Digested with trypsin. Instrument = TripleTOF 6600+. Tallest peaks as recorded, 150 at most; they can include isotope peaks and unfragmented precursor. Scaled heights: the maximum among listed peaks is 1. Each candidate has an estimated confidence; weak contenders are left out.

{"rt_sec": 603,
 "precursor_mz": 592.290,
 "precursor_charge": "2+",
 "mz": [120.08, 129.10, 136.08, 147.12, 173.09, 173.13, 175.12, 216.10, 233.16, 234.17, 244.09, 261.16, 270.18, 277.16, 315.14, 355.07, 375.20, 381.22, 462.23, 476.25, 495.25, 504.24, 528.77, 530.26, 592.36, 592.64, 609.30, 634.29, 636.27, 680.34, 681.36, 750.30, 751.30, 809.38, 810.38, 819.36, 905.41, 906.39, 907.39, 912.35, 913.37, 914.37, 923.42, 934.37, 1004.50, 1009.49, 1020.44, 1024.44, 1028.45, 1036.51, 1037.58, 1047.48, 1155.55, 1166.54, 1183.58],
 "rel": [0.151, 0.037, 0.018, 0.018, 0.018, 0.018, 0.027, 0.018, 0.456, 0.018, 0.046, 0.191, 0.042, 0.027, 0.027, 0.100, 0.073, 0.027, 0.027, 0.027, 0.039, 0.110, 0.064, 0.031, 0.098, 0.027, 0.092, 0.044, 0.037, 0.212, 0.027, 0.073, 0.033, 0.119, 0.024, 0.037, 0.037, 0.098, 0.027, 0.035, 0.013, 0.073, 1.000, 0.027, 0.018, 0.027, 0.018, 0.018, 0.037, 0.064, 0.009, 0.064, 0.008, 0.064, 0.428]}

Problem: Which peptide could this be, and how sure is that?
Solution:
1) FINEANGGAYK: 99%

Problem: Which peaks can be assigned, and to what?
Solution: y9+ (923.42), a2+ (233.16), precursor+ (1183.58), y7+ (680.34), b2+ (261.16), immonium F (120.08), y8+ (809.38), b4+ (504.24), y9-NH3+ (906.39), y6+ (609.30), b3+ (375.20), y10+ (1036.51), y5+ (495.25), y9-H2O+ (905.41), y3+ (381.22), a4+ (476.25), y9-NH3+ isotope (907.39), y8+ isotope (810.38), immonium Y (136.08), a2+ isotope (234.17), b10-NH3+ (1020.44)